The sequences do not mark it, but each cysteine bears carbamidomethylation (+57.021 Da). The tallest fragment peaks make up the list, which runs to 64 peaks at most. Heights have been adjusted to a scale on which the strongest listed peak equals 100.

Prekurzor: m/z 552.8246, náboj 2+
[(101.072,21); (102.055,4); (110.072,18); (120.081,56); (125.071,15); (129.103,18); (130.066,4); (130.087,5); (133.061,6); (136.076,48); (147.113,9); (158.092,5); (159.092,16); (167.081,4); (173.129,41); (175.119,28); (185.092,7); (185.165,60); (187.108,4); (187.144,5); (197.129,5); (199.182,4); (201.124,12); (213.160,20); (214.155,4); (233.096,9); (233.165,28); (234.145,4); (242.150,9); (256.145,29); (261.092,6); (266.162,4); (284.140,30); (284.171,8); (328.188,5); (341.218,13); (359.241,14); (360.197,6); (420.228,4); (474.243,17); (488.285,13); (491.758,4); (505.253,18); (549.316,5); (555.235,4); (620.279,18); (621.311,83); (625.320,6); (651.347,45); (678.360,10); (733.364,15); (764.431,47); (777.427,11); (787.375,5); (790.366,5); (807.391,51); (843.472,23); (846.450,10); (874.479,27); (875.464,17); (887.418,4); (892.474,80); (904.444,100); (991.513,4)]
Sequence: VLQLYEALR
Chance of being right: 0.99
Next best: none
Elemental formula: C51H85N13O14
Theoretical neutral mass: 1103.6339 Da
Precursor error: +0.7 ppm
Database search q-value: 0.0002
Precursor neutral mass: 1103.635 Da
Ion assignments:
mz,ion
175.119,y(1)
359.241,y(3)
488.285,y(4)
651.347,y(5)
764.431,y(6)
213.160,b(2)
341.218,b(3)
158.092,y(1)-NH3
874.479,y(7)-H2O
875.464,y(7)-NH3
185.165,a(2)
101.072,Q immonium
102.055,E immonium
136.076,Y immonium

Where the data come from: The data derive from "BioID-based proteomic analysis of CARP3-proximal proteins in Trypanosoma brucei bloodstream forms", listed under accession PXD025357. The biological source of the sample is Trypanosoma brucei. Conditions of this sample: material: cells; time: bloodstream form. Cleaved with trypsin. Run on Q Exactive. Where isotope peaks gave a fragment's charge, it was converted to its singly charged m/z.